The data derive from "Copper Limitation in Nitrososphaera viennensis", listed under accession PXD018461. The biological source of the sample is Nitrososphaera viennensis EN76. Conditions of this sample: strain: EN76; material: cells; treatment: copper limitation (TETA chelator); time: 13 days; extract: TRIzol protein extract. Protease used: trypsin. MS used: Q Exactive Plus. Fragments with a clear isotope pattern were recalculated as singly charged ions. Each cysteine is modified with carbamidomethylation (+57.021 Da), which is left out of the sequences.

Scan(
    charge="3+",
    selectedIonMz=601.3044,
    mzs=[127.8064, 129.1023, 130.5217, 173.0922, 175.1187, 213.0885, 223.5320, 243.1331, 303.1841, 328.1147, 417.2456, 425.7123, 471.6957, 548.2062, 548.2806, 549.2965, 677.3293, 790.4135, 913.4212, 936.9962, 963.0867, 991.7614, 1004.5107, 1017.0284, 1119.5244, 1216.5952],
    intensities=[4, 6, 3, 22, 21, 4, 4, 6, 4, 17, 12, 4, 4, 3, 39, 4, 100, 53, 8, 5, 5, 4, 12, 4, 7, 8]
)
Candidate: TAIGVGSPDDVIEMLER
Estimated confidence: near certain
Modifications: none
Elemental formula: C76H128N20O28S
Theoretical neutral mass: 1800.8928 Da
Mass error: -0.8 ppm
Intensity explained: 85%
Cleavages seen: 10 of 16
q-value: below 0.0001
Source protein: Luciferase-like monooxygenase family protein (NVIE_015060, A0A060HKE5)
Taxon: Nitrososphaera viennensis
Ions assigned: 175.1187 y1, 417.2456 y3, 548.2806 y4, 677.3293 y5, 790.4135 y6, 1004.5107 y8, 1119.5244 y9, 1216.5952 y10, 173.0922 b2, 913.4212 b10, 213.0885 internal-PD, 243.1331 internal-IE, 328.1147 internal-PDD